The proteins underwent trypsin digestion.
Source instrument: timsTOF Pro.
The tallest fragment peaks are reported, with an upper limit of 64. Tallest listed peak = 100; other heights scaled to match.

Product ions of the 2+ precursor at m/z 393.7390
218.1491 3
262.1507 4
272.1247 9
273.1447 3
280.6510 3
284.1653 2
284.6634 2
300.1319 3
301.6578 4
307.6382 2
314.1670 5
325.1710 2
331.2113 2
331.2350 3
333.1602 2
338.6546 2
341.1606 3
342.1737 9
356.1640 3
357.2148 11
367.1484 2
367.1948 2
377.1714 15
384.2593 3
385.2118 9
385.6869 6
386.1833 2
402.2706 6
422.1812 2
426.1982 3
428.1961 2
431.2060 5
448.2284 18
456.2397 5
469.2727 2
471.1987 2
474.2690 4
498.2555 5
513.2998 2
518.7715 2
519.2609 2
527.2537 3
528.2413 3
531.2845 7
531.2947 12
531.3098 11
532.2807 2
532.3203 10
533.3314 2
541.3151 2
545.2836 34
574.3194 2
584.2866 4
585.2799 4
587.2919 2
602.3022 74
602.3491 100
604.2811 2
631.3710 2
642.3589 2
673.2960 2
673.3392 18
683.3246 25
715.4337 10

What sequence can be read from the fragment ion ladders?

The precursor, m/z 393.7390 with charge state 2+, has neutral mass 785.463 Da.

Series: y; read from: C-terminus; start: water plus a proton (19.018):
y2 218.1491: +199.1313 = a gap that may be A + K (this step gives no order)
y3 331.2350: +113.0859 = L/I
y4 402.2706: +71.0356 = A
y5 531.3098: +129.0392 = E
y6 602.3491: +71.0393 = A
y7 715.4337: +113.0846 = L/I
Gap between the last y ion and the whole peptide (MH+): 71.04 = A

b ladder, starting at 1.007 for a proton, read from the N-terminus:
b 385.2118: +384.2045 = an unresolved gap
b 456.2397: +71.0279 = A
From the final b ion to the full peptide (MH+, water subtracted): 312.22 = possibly R + R

Partial sequence: ALAEAL<199.1313>. I and L are not distinguished.

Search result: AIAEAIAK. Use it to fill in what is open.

- AK: calculated 199.132, observed 199.1313
The whole peptide comes to 785.465 Da, against 785.463 measured.

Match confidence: confident
Fragment matches: y2 at 218.1491, AEA internal at 272.1247, y3 at 331.2350, a4 at 357.2148, b4-H2O at 367.1948, y4-H2O at 384.2593, b4 at 385.2118, y4 at 402.2706, b5 at 456.2397, y5-H2O at 513.2998, y5 at 531.3098, y6 at 602.3491, y7 at 715.4337